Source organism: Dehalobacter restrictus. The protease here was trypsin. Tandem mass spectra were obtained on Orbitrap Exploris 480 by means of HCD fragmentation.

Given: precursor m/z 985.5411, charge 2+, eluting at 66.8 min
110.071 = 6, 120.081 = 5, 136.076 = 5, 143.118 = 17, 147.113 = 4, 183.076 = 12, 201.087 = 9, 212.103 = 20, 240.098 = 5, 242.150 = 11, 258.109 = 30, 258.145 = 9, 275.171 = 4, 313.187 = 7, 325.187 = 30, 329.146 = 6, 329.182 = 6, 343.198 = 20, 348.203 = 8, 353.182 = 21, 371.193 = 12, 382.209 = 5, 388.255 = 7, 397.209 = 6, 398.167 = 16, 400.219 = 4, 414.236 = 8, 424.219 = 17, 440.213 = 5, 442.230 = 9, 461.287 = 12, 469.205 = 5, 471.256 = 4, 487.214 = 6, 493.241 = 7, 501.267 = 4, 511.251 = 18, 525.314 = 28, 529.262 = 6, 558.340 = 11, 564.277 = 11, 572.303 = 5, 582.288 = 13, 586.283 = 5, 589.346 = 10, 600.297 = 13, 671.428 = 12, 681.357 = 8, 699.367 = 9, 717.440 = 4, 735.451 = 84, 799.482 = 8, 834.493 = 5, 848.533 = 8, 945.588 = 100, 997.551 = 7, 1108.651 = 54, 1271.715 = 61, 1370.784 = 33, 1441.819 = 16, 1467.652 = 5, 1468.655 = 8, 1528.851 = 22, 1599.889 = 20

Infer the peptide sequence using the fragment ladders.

Neutral precursor mass: 1969.068 Da, from m/z 985.5411 at charge 2+.

y ions: C-terminus first, starting mass water plus a proton (19.018):
y1 147.113: +128.095 = K
y2 275.171: +128.058 = Q
y3 388.255: +113.084 = L/I
y4 525.314: +137.059 = H
y6 735.451: +210.137 = a gap (could be L/I + P, in either order)
y7 848.533: +113.082 = L/I
y8 945.588: +97.055 = P
y9 1108.651: +163.063 = Y
y10 1271.715: +163.064 = Y
y11 1370.784: +99.069 = V
y12 1441.819: +71.035 = A
y13 1528.851: +87.032 = S
y14 1599.889: +71.038 = A
What remains between the final y ion and the whole peptide (MH+)? 370.19 = a gap that this step does not resolve

In the b series, reading runs from the N-terminus and begins at a proton (1.007):
b2 201.087: +200.080 = a gap (could be A + E, in either order)
b3 258.109: +57.022 = G
b4 371.193: +113.084 = L/I
b5 442.230: +71.037 = A
b6 529.262: +87.032 = S
b7 600.297: +71.035 = A
b8 699.367: +99.070 = V

Combined: (200.080 Da)GLASAVYYPL(210.137 Da)HLQK. These steps give only the mass of each gap. Any L could be I.

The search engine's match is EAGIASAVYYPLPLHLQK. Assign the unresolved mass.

EA weighs 200.080, for the gap of 200.080.
PL weighs 210.137, for the gap of 210.137.
Whole peptide: calculated 1969.067 Da, measured 1969.068.

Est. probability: 99%
Matched peaks: y1 (147.113), y2 (275.171), y3 (388.255), y4 (525.314), y6 (735.451), y7 (848.533), y8 (945.588), y9 (1108.651), y10 (1271.715), y11 (1370.784), y12 (1441.819), y13 (1528.851), y14 (1599.889), b2 (201.087), b3 (258.109), b4 (371.193), b5 (442.230), b6 (529.262), b7 (600.297), b8 (699.367), y2-17 (258.145), b2-18 (183.076), b3-18 (240.098), b4-18 (353.182), b5-18 (424.219), b6-18 (511.251), b7-18 (582.288), b8-18 (681.357), a4 (343.198), a5 (414.236), a6 (501.267), a7 (572.303), int(LQ) (242.150), int(AGIA) (313.187), int(GIAS) (329.182), int(PLH) (348.203), int(LPLH) (461.287), int(YPLP) (471.256), int(PLPLH) (558.340), int(PLHLQ) (589.346), int(PLPLHL) (671.428), immonium H (110.071), immonium Y (136.076)